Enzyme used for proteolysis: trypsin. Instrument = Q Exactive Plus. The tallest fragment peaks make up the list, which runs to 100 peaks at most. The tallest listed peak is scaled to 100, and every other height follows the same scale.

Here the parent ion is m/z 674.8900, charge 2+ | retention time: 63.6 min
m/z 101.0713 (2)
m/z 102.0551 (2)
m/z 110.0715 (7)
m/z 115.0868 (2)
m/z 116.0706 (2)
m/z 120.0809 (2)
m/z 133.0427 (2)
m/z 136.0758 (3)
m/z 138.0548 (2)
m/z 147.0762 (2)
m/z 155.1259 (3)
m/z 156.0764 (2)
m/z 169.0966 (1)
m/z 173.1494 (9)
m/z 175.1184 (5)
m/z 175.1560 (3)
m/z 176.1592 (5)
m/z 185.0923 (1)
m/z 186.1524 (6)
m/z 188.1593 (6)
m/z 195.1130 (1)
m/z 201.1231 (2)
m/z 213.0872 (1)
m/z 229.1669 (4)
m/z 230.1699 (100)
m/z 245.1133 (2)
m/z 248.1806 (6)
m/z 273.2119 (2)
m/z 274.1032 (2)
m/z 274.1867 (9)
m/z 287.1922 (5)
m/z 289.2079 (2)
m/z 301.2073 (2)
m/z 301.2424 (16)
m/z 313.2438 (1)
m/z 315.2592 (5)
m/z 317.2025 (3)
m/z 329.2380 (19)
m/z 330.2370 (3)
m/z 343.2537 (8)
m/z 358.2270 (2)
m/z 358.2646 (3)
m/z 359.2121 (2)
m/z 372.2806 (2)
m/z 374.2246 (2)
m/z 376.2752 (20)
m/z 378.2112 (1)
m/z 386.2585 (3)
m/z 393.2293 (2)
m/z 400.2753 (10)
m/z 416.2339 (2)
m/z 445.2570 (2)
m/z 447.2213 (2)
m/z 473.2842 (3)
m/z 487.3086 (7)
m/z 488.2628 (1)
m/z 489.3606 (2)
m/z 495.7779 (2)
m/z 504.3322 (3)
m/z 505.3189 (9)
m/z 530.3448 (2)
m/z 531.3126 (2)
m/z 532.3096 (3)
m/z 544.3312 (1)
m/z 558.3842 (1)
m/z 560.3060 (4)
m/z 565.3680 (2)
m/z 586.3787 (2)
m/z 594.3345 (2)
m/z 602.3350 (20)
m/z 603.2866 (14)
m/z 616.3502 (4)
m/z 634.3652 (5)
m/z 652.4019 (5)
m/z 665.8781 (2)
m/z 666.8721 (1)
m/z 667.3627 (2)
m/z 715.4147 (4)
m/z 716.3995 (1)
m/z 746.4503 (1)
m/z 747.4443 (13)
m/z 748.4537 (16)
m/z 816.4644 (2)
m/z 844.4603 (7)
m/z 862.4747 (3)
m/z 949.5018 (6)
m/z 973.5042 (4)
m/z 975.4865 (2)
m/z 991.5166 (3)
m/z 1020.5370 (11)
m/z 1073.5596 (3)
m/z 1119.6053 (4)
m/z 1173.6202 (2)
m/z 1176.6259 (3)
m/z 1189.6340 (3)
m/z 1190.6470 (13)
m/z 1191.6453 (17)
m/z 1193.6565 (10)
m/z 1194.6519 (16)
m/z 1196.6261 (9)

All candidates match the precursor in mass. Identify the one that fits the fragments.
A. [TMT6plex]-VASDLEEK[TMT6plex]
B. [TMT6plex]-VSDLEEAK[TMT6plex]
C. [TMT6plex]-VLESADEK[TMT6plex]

Candidate A.

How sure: 0.99
Labelled peaks: y(1) = 376.2752 | y(2) = 505.3189 | y(3) = 634.3652 | y(4) = 747.4443 | y(4)²⁺ = 374.2246 | y(5) = 862.4747 | y(6) = 949.5018 | y(7) = 1020.5370 | b(1) = 329.2380 | b(2) = 400.2753 | b(3) = 487.3086 | b(4) = 602.3350 | b(5) = 715.4147 | b(6) = 844.4603 | b(7) = 973.5042 | y(1)-H2O = 358.2646 | y(3)-H2O = 616.3502 | a(1) = 301.2424 | a(2) = 372.2806 | a(6) = 816.4644 | prec-H2O²⁺ = 665.8781 | int. ASD = 274.1032 | imm E = 102.0551 | intact tag = 230.1699